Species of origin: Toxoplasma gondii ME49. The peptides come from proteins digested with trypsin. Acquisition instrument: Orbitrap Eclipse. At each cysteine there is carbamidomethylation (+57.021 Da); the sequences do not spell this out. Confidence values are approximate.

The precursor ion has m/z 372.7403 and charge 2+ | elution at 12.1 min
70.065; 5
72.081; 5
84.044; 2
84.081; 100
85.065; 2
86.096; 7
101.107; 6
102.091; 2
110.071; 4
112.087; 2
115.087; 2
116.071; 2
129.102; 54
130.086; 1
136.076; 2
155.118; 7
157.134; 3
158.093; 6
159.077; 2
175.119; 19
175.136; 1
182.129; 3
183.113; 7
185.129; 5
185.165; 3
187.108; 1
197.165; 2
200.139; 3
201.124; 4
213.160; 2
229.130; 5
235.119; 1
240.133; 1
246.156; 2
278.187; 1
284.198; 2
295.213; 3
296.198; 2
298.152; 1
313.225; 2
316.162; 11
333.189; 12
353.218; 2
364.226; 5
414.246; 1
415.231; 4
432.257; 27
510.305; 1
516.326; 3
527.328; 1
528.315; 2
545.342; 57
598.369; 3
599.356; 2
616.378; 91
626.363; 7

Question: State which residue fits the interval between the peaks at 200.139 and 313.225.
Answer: The difference is 113.086, which corresponds to leucine or isoleucine (L/I), residue mass 113.084.

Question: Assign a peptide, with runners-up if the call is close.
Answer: KALVSAR
P(correct): 99%
Close rivals: none found

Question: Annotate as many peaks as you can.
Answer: 175.12 y1+, 246.16 y2+, 333.19 y3+, 432.26 y4+, 545.34 y5+, 616.38 y6+, 200.14 b2+, 313.23 b3+, 158.09 y1-NH3+, 229.13 y2-NH3+, 316.16 y3-NH3+, 414.25 y4-H2O+, 415.23 y4-NH3+, 527.33 y5-H2O+, 528.32 y5-NH3+, 598.37 y6-H2O+, 599.36 y6-NH3+, 182.13 b2-H2O+, 183.11 b2-NH3+, 295.21 b3-H2O+, 296.20 b3-NH3+, 101.11 a1+, 364.23 prec-NH3++, 157.13 int(AL-CO), 159.08 int(SA), 185.13 int(AL), 185.17 int(LV-CO), 187.11 int(VS), 213.16 int(LV), 284.20 int(ALV), 72.08 imm(V), 84.08 imm(K-NH3), 86.10 imm(L/I), 112.09 imm(R-NH3)

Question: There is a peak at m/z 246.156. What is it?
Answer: At m/z 246.156 the ion is y2+, which denotes the last 2 residues (AR), charge 1+.

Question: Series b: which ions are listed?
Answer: b2 and b3.

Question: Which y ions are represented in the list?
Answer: y1, y2, y3, y4, y5 and y6.